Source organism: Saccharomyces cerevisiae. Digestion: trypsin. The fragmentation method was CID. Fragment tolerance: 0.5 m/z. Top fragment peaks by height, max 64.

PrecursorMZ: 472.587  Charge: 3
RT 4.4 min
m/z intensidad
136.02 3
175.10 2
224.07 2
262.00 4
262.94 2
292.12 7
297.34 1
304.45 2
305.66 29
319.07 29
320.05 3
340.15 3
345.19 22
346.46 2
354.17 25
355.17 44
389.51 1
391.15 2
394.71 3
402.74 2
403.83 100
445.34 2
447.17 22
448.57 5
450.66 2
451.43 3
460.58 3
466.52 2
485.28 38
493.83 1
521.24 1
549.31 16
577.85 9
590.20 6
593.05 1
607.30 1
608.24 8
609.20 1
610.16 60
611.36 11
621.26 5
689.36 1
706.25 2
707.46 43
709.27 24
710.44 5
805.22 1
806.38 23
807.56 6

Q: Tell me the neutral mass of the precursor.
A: That works out to 1414.739 Da: (m/z − 1.00728) × 3.

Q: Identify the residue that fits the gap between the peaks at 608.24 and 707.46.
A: It works out to 99.22, which fits valine (V) (residue mass 99.07).

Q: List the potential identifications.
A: [iTRAQ8plex]-SESVVYQGSR
Posterior probability: 99%

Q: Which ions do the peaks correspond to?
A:
mz,ion
403.83,b5++
610.16,y5
355.17,y6++
707.46,b4
485.28,b6++
319.07,y3
305.66,y5++
354.17,b4++
709.27,y6
806.38,b5
447.17,y4
549.31,b7++
577.85,b8++
608.24,b3
807.56,b5 iso1
590.20,b3-H2O
710.44,y6 iso1
621.26,b9++
262.00,y2
394.71,b5-H2O++
136.02,Y immonium
466.52,parent-H2O+++
521.24,b2
609.20,b3 iso1